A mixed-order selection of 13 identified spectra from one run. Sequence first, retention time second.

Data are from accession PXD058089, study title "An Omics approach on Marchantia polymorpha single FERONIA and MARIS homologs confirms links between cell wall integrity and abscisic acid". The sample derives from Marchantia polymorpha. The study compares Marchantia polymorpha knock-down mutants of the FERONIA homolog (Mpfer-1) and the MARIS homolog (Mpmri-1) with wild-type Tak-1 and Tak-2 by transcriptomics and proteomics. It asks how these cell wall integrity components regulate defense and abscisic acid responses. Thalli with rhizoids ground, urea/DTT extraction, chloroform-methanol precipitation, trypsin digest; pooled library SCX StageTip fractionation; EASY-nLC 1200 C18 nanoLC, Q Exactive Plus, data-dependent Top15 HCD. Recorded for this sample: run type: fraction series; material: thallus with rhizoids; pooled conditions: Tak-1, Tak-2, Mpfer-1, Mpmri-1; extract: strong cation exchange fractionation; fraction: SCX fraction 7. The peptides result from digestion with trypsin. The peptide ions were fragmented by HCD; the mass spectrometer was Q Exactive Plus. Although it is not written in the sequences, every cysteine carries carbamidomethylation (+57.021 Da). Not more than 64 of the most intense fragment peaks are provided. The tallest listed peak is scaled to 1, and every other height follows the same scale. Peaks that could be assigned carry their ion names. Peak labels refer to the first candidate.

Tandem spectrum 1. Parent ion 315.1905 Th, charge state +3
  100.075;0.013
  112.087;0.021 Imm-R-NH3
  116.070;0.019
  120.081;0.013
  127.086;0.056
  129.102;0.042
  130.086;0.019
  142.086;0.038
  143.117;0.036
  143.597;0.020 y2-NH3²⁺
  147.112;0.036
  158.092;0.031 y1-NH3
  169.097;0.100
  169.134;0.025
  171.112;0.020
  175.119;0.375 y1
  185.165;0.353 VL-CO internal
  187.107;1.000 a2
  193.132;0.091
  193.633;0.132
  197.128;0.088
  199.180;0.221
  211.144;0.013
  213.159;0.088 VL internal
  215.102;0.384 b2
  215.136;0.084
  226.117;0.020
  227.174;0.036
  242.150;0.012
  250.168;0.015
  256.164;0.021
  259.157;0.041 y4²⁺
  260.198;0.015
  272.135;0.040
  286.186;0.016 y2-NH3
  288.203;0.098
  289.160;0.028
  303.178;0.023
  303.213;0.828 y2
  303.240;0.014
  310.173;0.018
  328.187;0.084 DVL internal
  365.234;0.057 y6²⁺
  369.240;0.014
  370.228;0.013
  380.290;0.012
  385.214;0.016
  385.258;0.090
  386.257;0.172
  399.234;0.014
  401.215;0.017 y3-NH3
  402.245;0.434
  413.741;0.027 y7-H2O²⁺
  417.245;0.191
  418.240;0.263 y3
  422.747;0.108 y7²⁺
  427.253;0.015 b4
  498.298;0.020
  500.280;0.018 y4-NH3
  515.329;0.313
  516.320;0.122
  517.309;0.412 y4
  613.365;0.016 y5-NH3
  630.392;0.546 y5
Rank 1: VDVLVDKR
ID confidence: 99%
Retention time: 30.2 min

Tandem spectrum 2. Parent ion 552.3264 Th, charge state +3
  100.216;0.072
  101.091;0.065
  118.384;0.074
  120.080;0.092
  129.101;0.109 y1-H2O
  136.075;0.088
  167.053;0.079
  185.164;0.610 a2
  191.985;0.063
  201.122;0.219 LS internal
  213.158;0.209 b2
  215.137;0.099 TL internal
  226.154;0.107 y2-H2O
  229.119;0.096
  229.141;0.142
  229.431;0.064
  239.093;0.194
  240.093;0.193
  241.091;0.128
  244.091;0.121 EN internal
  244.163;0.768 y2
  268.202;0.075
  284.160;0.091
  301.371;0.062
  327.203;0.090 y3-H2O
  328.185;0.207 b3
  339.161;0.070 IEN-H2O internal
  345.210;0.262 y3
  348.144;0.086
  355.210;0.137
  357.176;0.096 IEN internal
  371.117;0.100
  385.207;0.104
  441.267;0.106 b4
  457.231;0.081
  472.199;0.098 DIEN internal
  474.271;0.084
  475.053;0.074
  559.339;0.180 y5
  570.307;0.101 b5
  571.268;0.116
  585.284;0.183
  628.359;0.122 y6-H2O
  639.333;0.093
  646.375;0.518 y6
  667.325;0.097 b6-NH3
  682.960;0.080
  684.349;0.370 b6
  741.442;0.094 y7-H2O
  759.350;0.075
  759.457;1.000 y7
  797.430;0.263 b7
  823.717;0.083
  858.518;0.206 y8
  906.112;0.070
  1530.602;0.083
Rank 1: VIDIENLVLSTLTPK
ID confidence: 99%
Retention time: 99.0 min

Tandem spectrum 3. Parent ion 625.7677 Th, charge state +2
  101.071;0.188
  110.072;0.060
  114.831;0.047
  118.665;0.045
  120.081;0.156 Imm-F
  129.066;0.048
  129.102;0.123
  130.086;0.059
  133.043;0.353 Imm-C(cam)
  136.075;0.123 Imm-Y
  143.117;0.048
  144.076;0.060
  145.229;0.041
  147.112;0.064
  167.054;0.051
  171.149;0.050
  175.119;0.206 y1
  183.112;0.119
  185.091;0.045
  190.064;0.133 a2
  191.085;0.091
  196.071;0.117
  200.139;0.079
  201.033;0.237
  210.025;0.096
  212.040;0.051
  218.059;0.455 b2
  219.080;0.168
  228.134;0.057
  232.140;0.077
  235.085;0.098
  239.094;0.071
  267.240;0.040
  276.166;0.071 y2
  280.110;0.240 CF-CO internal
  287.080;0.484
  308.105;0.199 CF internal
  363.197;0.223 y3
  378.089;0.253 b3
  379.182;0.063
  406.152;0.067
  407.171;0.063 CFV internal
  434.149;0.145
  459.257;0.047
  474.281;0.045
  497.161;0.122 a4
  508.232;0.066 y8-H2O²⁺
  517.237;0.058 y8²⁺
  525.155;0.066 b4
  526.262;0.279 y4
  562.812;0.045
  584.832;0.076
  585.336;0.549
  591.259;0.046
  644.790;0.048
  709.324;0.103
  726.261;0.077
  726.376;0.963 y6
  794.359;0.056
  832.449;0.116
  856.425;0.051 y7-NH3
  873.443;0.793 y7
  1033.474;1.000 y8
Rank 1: GCCFVTYSTR
ID confidence: 99%
Retention time: 48.8 min

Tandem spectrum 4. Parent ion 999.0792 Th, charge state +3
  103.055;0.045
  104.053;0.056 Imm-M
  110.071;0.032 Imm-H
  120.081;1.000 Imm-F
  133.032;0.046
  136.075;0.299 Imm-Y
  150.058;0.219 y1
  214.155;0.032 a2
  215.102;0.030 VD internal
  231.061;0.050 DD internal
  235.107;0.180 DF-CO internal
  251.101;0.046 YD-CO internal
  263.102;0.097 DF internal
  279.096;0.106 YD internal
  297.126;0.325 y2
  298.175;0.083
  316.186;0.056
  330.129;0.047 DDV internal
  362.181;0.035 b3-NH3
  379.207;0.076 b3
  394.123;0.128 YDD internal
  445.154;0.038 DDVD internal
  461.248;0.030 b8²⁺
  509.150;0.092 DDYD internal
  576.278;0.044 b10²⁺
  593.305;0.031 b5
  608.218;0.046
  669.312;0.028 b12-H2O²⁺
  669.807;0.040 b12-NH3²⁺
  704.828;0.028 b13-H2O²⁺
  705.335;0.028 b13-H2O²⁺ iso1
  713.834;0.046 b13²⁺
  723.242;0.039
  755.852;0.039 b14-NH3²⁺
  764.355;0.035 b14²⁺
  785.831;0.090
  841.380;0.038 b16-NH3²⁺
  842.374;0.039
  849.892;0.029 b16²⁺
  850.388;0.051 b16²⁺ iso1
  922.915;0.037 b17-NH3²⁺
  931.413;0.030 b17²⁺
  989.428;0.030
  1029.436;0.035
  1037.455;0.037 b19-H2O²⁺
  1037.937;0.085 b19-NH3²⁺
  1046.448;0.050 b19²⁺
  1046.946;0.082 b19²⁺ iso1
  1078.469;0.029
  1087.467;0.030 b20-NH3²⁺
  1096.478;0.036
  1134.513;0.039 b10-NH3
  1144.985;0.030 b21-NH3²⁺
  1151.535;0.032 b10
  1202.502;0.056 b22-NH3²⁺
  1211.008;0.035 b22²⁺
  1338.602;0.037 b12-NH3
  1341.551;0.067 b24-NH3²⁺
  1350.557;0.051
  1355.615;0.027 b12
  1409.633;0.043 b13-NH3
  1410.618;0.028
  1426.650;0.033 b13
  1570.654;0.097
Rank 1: QLHVDKAEDDGFATGNYDDVDDYDFM
ID confidence: 99%
Retention time: 84.2 min

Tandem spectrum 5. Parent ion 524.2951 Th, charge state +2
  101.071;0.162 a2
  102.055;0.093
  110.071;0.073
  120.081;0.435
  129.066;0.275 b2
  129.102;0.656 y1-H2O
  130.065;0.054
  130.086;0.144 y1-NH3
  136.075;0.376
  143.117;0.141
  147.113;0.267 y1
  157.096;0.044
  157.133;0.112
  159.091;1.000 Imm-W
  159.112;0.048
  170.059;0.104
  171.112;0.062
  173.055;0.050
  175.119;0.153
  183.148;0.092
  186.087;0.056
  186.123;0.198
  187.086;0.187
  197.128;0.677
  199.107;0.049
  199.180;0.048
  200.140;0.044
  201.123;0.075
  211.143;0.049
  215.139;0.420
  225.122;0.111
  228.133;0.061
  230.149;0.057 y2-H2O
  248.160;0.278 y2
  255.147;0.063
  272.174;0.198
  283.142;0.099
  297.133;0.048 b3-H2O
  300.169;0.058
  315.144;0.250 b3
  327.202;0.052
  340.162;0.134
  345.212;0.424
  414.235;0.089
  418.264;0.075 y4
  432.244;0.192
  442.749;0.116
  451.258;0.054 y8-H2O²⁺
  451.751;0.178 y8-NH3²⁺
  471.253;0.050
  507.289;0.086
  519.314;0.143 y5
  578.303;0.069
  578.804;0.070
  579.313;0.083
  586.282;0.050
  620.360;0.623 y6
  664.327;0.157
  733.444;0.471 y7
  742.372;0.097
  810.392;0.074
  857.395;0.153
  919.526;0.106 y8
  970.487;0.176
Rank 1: GAWLTTGITK
ID confidence: 99%
Apparently also in the isolation window: EIGDGKIDYFSPTK (3+, m/z 523.93): y3 345.212, y4 432.244, y5 579.313, y6 742.372, y8 970.487
Retention time: 66.1 min

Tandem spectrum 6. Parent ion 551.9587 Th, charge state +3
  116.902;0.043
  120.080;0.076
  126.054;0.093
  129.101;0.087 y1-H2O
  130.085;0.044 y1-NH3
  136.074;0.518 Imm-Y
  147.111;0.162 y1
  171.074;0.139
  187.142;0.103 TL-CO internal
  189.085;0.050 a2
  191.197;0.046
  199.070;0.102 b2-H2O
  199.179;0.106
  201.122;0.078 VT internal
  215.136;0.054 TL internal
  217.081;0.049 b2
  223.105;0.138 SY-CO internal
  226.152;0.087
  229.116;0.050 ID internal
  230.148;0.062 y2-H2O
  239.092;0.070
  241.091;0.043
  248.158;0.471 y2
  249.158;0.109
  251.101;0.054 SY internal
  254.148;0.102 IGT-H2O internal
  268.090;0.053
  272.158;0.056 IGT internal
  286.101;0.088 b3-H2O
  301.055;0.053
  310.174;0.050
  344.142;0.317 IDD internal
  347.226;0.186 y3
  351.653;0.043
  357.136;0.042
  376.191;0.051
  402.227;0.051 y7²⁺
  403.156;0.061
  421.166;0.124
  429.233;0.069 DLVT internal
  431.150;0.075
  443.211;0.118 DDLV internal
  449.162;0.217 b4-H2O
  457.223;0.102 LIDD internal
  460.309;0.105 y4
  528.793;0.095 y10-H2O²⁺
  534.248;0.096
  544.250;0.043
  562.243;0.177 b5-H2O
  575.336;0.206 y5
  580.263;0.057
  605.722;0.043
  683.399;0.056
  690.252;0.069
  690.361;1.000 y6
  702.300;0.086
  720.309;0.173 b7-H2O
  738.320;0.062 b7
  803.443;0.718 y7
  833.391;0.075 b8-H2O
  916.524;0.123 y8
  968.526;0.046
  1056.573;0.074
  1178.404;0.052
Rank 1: ESSYIGTLIDDLVTK
ID confidence: 99%
Retention time: 97.9 min

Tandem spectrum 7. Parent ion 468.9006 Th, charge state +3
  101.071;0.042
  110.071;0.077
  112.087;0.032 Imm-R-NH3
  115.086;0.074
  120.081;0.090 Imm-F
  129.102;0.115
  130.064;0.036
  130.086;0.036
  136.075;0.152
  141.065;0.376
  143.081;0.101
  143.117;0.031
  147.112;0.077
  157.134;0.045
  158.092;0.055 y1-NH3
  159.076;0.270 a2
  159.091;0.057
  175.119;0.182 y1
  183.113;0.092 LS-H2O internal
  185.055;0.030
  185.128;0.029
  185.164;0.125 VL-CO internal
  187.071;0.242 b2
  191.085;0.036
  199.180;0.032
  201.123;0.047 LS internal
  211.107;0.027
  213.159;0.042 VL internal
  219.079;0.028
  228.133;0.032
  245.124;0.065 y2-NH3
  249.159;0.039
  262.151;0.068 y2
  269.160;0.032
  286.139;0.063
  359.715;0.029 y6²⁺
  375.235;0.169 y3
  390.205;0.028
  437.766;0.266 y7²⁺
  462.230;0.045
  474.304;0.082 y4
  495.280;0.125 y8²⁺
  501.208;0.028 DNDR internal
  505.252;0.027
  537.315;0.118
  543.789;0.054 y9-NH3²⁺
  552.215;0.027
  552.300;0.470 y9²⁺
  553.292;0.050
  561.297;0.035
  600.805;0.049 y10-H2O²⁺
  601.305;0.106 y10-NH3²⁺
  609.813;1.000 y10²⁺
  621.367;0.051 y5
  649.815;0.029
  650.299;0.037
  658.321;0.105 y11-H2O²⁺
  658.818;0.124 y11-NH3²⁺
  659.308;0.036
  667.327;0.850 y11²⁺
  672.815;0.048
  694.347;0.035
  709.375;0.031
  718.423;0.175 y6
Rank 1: ADDNDRPFVLSR
ID confidence: 99%
Retention time: 48.9 min

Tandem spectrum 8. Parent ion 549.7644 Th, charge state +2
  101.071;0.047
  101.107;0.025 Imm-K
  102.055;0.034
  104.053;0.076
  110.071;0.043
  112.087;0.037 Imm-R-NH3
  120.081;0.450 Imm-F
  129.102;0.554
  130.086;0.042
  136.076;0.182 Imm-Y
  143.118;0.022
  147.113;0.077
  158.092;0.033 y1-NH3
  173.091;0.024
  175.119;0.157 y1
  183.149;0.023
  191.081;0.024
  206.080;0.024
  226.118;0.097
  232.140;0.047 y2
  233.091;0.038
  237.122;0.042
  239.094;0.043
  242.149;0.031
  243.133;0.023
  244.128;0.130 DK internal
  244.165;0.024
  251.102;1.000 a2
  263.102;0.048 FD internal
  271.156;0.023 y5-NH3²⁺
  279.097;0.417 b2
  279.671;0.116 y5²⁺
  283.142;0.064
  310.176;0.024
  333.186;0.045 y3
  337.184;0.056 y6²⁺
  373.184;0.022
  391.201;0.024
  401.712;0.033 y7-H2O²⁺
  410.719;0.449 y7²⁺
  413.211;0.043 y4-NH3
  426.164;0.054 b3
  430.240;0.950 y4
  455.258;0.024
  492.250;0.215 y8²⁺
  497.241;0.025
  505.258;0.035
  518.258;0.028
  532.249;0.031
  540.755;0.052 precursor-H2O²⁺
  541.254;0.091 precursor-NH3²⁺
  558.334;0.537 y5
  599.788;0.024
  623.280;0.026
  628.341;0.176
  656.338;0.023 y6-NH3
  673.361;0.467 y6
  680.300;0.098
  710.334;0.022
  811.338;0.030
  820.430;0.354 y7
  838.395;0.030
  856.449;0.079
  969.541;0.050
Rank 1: DYFDKPTGR
ID confidence: 99%
Retention time: 34.6 min

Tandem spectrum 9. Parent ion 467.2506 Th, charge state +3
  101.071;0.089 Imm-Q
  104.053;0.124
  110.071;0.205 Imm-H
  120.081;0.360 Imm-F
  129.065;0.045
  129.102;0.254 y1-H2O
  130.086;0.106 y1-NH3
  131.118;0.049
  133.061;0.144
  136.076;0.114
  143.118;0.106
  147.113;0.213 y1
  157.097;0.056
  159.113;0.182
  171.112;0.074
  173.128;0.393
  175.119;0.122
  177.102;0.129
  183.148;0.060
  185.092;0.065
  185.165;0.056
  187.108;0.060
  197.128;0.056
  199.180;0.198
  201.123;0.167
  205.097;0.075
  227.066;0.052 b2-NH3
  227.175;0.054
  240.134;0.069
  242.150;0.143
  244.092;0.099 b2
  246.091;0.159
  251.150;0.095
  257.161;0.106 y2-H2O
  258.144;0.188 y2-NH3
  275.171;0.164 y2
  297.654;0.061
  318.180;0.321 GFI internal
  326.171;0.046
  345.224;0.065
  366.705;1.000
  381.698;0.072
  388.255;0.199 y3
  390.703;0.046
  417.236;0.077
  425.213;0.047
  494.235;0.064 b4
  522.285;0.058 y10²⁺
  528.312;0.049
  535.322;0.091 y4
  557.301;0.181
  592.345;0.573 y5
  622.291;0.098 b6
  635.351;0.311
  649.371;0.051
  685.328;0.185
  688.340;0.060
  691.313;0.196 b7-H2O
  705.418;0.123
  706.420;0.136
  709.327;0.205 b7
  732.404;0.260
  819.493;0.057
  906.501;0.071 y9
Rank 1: DQLHGASVGFIQK
ID confidence: 99%
Retention time: 54.7 min

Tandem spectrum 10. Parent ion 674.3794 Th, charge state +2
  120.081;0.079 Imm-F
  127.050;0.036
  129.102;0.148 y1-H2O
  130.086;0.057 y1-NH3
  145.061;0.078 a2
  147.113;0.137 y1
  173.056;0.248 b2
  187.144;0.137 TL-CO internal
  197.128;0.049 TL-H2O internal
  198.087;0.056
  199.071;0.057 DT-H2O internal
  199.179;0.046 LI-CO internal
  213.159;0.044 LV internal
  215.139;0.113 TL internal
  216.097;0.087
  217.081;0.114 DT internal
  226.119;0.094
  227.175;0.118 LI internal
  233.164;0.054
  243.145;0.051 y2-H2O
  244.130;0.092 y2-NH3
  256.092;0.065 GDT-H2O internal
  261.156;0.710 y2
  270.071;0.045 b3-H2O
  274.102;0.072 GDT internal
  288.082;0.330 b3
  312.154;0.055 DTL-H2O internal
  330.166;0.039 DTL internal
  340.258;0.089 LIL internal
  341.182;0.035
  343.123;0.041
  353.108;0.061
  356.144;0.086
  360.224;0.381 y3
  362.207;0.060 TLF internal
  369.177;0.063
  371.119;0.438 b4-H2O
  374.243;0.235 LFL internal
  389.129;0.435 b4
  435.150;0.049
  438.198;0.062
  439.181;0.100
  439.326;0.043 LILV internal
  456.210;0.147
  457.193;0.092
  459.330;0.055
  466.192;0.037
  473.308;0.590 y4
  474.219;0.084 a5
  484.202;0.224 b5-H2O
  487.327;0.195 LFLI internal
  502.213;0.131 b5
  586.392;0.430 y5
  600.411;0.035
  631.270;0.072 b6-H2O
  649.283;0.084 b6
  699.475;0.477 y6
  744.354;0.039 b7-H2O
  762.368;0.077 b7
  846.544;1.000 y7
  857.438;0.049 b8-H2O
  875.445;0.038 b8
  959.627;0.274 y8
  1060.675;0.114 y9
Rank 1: DGDTLFLILVNK
ID confidence: 99%
Retention time: 95.7 min

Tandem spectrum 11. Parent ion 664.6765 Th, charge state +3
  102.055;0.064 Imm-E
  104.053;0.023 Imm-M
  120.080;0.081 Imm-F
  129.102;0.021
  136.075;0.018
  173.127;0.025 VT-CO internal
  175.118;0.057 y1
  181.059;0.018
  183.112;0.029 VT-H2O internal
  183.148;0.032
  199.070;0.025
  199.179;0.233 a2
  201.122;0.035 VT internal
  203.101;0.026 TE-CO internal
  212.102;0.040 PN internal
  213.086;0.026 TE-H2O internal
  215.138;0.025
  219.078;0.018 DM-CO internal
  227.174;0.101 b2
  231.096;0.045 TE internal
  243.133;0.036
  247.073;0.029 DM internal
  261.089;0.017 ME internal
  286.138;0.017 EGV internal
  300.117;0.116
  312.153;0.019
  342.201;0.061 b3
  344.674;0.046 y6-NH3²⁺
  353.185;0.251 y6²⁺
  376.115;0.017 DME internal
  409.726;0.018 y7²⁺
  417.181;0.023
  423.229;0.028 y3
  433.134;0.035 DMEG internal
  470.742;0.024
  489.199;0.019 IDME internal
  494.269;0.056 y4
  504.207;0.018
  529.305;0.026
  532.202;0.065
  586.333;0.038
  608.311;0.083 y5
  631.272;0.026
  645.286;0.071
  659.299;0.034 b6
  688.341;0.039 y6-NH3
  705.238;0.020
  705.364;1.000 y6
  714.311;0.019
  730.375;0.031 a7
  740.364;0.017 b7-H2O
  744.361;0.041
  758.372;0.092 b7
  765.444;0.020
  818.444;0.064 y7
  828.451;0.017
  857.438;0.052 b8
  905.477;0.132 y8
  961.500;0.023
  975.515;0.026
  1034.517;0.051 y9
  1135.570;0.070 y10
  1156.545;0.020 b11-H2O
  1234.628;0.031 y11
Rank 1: LIDMEGVVTESLPNATFR
ID confidence: 99%
Retention time: 89.7 min

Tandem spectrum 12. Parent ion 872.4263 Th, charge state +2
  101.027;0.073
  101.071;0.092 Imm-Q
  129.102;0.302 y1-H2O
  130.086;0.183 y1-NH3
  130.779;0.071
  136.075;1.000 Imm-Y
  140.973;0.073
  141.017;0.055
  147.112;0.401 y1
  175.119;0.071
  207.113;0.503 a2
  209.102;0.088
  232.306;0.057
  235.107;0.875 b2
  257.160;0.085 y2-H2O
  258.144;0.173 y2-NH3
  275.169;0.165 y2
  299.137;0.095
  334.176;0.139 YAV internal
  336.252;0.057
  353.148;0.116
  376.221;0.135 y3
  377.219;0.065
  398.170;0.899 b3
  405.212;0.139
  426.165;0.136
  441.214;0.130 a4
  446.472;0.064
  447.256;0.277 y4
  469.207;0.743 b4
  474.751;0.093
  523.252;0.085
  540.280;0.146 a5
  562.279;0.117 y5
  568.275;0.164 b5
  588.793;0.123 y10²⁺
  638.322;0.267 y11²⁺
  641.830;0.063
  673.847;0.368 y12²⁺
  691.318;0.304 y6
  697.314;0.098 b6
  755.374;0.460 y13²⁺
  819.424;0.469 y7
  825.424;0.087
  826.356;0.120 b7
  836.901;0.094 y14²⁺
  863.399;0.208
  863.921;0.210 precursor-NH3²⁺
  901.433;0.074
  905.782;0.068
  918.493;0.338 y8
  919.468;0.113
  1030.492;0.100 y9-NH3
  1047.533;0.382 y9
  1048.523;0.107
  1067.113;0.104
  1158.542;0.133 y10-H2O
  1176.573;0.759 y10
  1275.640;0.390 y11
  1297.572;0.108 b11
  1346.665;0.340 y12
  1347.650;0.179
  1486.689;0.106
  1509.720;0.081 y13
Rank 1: AYYAVEEVKEDATQK
ID confidence: 99%
Retention time: 54.1 min

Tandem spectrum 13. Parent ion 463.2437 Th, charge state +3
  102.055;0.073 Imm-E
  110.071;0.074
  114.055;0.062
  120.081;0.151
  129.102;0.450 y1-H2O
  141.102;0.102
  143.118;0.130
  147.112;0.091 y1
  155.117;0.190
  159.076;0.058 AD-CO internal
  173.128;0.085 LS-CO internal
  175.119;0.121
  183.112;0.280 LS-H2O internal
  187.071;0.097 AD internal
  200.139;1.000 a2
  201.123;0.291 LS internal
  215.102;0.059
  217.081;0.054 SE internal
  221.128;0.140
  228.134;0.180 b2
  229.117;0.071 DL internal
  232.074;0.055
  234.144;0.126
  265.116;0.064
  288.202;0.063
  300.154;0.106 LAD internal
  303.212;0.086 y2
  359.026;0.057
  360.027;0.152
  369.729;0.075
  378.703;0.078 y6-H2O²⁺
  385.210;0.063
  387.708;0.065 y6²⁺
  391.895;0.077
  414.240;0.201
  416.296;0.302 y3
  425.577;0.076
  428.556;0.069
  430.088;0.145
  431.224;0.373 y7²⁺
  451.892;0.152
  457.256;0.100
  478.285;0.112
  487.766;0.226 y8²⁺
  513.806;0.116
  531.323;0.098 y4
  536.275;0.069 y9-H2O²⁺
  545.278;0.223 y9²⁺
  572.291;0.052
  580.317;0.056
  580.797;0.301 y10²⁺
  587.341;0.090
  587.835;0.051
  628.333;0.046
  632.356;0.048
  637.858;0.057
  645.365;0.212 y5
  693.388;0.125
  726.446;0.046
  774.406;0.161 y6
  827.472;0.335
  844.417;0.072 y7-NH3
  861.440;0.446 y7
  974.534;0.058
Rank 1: NLADLSENDIRK
ID confidence: 99%
Retention time: 50.1 min